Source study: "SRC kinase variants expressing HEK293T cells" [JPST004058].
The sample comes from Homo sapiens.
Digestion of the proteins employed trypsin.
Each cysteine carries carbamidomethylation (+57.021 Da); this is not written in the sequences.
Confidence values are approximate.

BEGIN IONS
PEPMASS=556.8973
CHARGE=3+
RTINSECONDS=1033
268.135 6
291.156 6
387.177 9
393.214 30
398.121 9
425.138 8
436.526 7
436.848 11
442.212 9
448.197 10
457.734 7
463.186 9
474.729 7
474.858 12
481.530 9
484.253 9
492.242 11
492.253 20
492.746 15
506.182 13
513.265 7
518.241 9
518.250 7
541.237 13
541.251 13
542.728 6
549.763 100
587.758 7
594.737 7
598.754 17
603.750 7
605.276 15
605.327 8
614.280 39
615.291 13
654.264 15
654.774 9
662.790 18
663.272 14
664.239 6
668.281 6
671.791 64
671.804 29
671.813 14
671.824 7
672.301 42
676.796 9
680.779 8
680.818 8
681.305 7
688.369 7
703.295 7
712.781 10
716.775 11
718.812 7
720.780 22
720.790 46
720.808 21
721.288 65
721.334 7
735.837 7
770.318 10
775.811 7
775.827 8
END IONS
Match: EVDEDS(ph)EPEREVR (99%)
Elemental formula: C63H102N19O32P; Theoretical neutral mass: 1667.6676 Da; Explained intensity: 46%; Bond coverage: 8 of 12; Species: Homo sapiens; Neutral mass: 1667.670 Da
What each peak is: 393.214 = y6^2 | 457.734 = y7^2 | 492.253 = y8-H3PO4^2 | 541.237 = y8^2 | 549.763 = y9-H3PO4^2 | 598.754 = y9^2 | 614.280 = y10-H3PO4^2 | 654.264 = y10-H2O^2 | 663.272 = y10^2 | 671.791 = y11-H3PO4^2 | 688.369 = y5 | 720.790 = y11^2 | 721.288 = y11^2 isotope | 721.334 = y12-H3PO4^2 | 770.318 = y12^2